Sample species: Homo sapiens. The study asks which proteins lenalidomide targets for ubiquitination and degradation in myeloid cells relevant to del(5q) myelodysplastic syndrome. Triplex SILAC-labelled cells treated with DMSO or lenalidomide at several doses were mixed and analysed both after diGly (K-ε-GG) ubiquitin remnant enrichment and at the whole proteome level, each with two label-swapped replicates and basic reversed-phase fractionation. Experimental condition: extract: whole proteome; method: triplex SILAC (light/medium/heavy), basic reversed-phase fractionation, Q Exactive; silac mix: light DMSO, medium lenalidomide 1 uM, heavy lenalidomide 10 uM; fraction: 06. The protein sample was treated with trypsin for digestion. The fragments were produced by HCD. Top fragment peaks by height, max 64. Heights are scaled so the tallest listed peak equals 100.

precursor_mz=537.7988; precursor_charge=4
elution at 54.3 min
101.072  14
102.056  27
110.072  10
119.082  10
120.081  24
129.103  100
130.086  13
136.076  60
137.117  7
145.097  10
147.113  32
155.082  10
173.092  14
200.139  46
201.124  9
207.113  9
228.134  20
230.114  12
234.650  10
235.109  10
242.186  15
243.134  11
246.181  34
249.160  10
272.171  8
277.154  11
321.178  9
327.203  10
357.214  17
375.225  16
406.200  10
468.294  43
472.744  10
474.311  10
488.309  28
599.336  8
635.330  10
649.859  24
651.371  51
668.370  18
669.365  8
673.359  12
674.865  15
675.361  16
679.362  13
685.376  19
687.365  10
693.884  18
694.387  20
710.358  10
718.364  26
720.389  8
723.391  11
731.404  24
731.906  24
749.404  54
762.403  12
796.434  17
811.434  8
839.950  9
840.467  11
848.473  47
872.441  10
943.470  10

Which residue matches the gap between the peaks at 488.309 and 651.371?
Gap: 163.062 | Match: tyrosine (Y) | Residue mass: 163.063

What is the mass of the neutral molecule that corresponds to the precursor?
Take the m/z, subtract 1.00728, multiply what remains by 4, and you get 2147.166 Da.

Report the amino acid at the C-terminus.
Lysine, symbol K.

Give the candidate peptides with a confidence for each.
LKTQSELDRINAQYLEVK - 99%

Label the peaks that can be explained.
y1 147.113, y2 246.181, y3 375.225, y4 488.309, y5 651.371, y11++ 674.865, y12++ 731.404, b2 242.186, b6 687.365, b11++ 649.859, b12++ 685.376, b13++ 749.404, y1-H2O 129.103, y1-NH3 130.086, y3-H2O 357.214, y6-NH3 762.403, b6-H2O 669.365, internal YLE 406.200, immonium Q 101.072, immonium E 102.056, immonium Y 136.076, y11++ M+1 675.361, y12++ M+1 731.906